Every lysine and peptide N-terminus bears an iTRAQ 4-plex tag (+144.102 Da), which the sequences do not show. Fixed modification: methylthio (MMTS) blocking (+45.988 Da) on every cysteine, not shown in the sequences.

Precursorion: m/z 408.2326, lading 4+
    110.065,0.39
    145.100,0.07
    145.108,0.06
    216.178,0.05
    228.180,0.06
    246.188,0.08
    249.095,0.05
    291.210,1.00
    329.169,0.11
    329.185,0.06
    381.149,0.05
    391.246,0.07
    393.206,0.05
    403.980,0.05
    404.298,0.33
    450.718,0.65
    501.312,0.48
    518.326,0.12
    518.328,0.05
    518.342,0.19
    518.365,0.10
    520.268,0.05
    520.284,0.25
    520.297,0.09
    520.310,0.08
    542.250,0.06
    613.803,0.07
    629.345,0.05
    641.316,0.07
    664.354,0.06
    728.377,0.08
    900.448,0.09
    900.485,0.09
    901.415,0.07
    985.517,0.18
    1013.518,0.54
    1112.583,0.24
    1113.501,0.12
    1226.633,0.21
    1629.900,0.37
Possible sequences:
#1 VFEHAGDLVNIK (firm)
Elemental formula: C69[13C]6H120N18[15N]2O20; Calculated monoisotopic mass: 1628.9130 Da; Error: -7.2 ppm; Measured neutral mass: 1628.901 Da; Order not fixed by the main ion series: V1-F2, H4-A5
Fragment assignments:
- cleaved tag, 145.108
- y1, 291.210
- int HAGD, 381.149
- b2, 391.246
- b6++, 393.206
- parent-NH3++++, 403.980
- y2, 404.298
- b7++, 450.718
- y3-NH3, 501.312
- y3, 518.342
- b3, 520.284
- b5, 728.377
- b7, 900.448
- a8, 985.517
- b8, 1013.518
- b9, 1112.583
- b10, 1226.633

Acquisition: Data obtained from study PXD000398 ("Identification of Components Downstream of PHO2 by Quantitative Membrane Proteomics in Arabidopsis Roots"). Sample from Arabidopsis thaliana. The study searched for proteins downstream of the ubiquitin-conjugating enzyme PHO2 in Arabidopsis roots. It used iTRAQ-labelled quantitative membrane proteomics, comparing wild type and the pho2 mutant under two phosphate growth conditions, with SCX-fractionated replicate sets. Recorded for this sample: material: root; fraction: SCX fraction 48. Protease for the digest: trypsin. Acquisition was done on TripleTOF 5600.